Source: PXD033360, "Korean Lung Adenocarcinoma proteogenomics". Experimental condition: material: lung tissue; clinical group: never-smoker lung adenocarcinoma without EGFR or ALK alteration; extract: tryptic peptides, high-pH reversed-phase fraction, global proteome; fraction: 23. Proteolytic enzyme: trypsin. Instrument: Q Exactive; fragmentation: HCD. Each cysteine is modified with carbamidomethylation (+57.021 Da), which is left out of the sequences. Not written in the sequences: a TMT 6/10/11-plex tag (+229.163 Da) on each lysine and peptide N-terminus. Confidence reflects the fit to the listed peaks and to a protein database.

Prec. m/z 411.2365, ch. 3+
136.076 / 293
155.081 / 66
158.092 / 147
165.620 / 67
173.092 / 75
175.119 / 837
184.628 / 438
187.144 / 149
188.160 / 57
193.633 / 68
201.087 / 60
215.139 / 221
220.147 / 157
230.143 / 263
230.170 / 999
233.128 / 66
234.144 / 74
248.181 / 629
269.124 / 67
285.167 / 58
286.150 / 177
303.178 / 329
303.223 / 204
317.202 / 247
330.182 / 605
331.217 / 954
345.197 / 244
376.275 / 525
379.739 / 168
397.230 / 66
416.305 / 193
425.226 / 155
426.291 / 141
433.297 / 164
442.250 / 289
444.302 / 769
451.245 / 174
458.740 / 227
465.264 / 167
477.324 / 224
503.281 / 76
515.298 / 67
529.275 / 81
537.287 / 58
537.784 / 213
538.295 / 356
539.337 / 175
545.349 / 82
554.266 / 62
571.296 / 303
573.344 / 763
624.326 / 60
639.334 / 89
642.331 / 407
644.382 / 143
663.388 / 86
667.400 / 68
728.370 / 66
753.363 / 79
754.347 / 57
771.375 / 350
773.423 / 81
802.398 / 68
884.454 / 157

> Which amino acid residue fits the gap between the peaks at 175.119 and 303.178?
Observed difference: 128.059. Matching residue: glutamine (Q). Residue mass: 128.059.

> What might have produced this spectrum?
TLEAERQR, secure

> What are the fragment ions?
* 175.119 = y1
* 303.178 = y2
* 230.143 = y3++
* 330.182 = y5++
* 451.245 = y7++
* 331.217 = b1
* 444.302 = b2
* 573.344 = b3
* 644.382 = b4
* 773.423 = b5
* 465.264 = b6++
* 158.092 = y1-NH3
* 285.167 = y2-H2O
* 286.150 = y2-NH3
* 442.250 = y3-NH3
* 571.296 = y4-NH3
* 642.331 = y5-NH3
* 771.375 = y6-NH3
* 884.454 = y7-NH3
* 426.291 = b2-H2O
* 303.223 = a1
* 416.305 = a2
* 545.349 = a3
* 173.092 = internal-EA-CO
* 201.087 = internal-EA
* 230.170 = intact tag

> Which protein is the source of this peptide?
Plectin (PLEC, Q15149), residues 2504 to 2511.

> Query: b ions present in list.
b1, b2, b3, b4, b5 and b6.

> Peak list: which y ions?
y1, y2, y3, y5 and y7.